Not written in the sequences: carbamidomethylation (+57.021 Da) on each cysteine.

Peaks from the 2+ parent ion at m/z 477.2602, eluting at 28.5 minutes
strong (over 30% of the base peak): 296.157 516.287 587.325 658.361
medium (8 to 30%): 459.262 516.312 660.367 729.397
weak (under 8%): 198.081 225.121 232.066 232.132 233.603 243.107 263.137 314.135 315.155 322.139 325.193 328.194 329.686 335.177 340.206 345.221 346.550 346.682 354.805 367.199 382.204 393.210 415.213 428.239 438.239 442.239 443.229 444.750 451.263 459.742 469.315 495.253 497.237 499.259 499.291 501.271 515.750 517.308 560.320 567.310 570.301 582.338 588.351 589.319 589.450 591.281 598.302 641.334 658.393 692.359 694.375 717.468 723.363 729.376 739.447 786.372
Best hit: [Gln->pyro-Glu]-QLAAAGNIGR, probability 99%
Modified residues: cyclisation to pyroglutamate on the N-terminus
Theoretical neutral mass: 952.5090 Da
Explained intensity: 73%
Bonds covered: 6 of 9
From protein: Valine--tRNA ligase (valS, Q9A8N3)
Protein positions: 94-103
Species: Caulobacter vibrioides
Residues the ladder does not order: Q1-L2, I8-R10
Assigned peaks: 225.121 = b2, 243.107 = internal AGN, 296.157 = b3, 328.194 = y3-NH3, 329.686 = y7++, 345.221 = y3, 367.199 = b4, 438.239 = b5, 442.239 = y4-NH3, 459.262 = y4, 495.253 = b6, 499.259 = y5-NH3, 516.287 = y5, 570.301 = y6-NH3, 587.325 = y6, 591.281 = b7-H2O, 641.334 = y7-NH3, 658.361 = y7, 729.397 = y8

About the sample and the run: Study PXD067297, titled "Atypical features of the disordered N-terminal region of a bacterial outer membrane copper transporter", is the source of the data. The sample under study is from Caulobacter vibrioides NA1000. Digestion protease: trypsin. Which instrument? timsTOF Pro.